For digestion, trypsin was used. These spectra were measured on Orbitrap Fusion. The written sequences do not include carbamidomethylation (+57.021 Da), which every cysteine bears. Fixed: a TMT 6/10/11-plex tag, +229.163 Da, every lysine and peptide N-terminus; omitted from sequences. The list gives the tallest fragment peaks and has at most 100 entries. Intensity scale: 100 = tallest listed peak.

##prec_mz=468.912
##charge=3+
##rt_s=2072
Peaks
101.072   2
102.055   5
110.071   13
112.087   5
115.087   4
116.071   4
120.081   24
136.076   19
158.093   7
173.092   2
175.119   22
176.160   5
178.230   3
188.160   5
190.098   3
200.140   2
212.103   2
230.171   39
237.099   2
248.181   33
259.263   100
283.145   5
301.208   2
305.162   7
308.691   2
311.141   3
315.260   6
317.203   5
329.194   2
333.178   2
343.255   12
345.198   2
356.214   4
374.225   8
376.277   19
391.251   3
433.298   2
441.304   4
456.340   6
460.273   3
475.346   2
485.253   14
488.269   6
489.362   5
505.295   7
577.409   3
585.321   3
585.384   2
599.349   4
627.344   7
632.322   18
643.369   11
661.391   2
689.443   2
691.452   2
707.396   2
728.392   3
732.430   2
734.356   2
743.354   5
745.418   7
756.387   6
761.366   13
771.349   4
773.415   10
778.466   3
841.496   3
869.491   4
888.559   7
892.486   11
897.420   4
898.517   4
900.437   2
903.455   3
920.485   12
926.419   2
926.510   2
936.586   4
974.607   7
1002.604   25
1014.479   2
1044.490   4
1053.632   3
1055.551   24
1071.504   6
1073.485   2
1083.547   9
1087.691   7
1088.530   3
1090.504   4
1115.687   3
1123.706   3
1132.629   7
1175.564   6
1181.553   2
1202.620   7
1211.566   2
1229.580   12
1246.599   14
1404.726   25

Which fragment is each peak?
102.055: imm E
112.087: imm R-NH3
120.081: imm F
136.076: imm Y
158.093: y1-NH3+
175.119: y1+
230.171: cleaved tag
305.162: y2-NH3+
317.203: b1+
356.214: b2-H2O+
374.225: b2+
460.273: a3+
485.253: y3+
488.269: b3+
627.344: b4-NH3+
632.322: y4+
743.354: y5-H2O+
745.418: a5+
756.387: b5-NH3+
761.366: y5+
773.415: b5+
892.486: a6+
900.437: y6-NH3+
903.455: b6-NH3+
920.485: b6+
1014.479: y7-NH3+
1055.551: a7+
1071.504: y8-NH3+
1083.547: b7+
1088.530: y8+
1404.726: parent+

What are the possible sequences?
SGNREFYFR - 99%

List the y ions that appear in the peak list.
y1, y3, y4, y5 and y8.

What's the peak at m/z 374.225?
m/z 374.225 = b2+; the first 2 residues (SG), charge 1+.

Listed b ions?
b1, b2, b3, b5, b6 and b7.